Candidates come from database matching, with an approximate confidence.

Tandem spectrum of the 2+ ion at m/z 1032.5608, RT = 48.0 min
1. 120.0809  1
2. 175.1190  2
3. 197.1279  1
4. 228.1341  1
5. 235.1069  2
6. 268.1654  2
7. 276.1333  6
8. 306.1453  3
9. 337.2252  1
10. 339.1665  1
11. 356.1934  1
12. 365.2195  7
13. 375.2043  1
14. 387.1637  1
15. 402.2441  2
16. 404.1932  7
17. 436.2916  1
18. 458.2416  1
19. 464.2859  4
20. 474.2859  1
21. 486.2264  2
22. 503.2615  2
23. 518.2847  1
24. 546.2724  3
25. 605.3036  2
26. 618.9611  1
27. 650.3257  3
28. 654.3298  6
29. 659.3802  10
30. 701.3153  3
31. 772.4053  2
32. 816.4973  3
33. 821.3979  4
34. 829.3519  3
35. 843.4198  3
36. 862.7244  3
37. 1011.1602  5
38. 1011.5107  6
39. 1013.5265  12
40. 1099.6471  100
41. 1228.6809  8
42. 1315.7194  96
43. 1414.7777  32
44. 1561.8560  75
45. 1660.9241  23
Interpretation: FQQVFVSEPSVAATVSVLR
Estimated probability: 99%
Elemental formula: C94H150N24O28
Monoisotopic mass: 2063.1051 Da
Precursor error: +0.9 ppm
Matched intensity: 80%
Cleavages seen: 9 of 18
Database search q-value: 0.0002
Order taken from the database: F1-Q2, P9-V11, A12-L18
Assigned peaks: 175.1190 -> y1, 816.4973 -> y8, 1099.6471 -> y11, 1228.6809 -> y12, 1315.7194 -> y13, 1414.7777 -> y14, 1561.8560 -> y15, 1660.9241 -> y16, 276.1333 -> b2, 404.1932 -> b3, 503.2615 -> b4, 650.3257 -> b5, 387.1637 -> b3-NH3, 486.2264 -> b4-NH3, 228.1341 -> internal QV, 356.1934 -> internal QQV, 375.2043 -> internal QVF, 120.0809 -> imm. F

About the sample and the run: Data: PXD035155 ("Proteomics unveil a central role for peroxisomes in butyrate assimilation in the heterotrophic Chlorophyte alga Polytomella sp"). Sample: Polytomella sp. SAG 198.80. Recorded for this sample: strain: SAG 198.80; material: cells; medium: HBP medium with butyrate (1 gC/L); time: exponential growth phase. Enzymatic digestion was performed using trypsin. Mass spectrometer: Q Exactive HF.